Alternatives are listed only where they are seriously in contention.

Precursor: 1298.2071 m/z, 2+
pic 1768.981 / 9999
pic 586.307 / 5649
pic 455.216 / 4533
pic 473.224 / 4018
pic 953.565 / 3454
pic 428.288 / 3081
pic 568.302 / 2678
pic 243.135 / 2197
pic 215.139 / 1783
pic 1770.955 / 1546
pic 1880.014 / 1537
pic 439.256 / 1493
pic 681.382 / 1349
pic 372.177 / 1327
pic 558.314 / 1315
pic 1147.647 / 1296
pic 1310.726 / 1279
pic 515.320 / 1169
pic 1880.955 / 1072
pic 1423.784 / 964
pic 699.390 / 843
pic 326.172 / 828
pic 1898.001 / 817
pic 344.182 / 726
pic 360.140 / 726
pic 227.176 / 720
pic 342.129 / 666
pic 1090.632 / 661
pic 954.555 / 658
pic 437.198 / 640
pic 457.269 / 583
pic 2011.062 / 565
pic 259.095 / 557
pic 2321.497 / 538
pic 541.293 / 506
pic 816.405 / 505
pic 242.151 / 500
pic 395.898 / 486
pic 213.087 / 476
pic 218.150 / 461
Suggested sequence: IEETLIQPTFIYGHPVEISPLAK (confidence 0.99)
Mods: none; Error: +0.0 ppm; Matched intensity: 88%; Backbone bonds with an ion: 14 of 22; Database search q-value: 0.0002; From protein: Lysine--tRNA ligase (lysS, P37477); Taxon: Bacillus subtilis; Precursor neutral mass: 2594.400 Da; Residues the ladder does not order: I1-E2, P8-F10, P15-I18, P20-L21, A22-K23
What each peak is: 215.14 (a2) | 218.15 (y2) | 227.18 (LI internal) | 242.15 (IQ internal) | 243.14 (b2) | 259.10 (EE internal) | 326.17 (PVE internal) | 342.13 (EET-H2O internal) | 344.18 (a3) | 360.14 (EET internal) | 372.18 (b3) | 428.29 (y4) | 439.26 (PVEI internal) | 455.22 (b4-H2O) | 457.27 (ETLI internal) | 473.22 (b4) | 515.32 (y5) | 558.31 (a5) | 568.30 (b5-H2O) | 586.31 (b5) | 681.38 (b6-H2O) | 699.39 (b6) | 953.57 (y9) | 1090.63 (y10) | 1147.65 (y11) | 1310.73 (y12) | 1423.78 (y13) | 1768.98 (y16) | 1880.01 (y17-NH3)

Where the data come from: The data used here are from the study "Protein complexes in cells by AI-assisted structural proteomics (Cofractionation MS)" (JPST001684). Sample organism: Bacillus subtilis subsp. subtilis str. 168. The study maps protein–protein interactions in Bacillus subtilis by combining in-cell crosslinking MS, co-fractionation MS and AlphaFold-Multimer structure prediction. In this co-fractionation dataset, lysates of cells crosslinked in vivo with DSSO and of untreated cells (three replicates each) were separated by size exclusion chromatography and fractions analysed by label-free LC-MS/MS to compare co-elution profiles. Experimental condition: strain: 168. The protease used was trypsin. What were the spectra measured on? Q Exactive.